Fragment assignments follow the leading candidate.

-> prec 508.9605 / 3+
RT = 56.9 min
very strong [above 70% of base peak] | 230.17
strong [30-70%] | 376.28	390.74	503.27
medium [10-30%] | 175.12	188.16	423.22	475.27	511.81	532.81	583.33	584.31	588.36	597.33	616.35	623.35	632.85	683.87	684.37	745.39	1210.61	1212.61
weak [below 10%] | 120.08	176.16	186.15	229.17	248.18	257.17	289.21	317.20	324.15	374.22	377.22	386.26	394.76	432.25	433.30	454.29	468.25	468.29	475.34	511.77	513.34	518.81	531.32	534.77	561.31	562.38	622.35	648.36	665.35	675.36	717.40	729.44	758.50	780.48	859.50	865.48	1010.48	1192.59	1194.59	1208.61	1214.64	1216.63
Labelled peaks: none
Likeliest peptide: unidentified
Neutral mass: 1523.860 Da

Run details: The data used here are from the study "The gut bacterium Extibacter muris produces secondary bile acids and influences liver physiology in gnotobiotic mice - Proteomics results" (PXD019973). The biological material was derived from Mus musculus. The protease here was trypsin. The spectra were recorded on Q Exactive HF.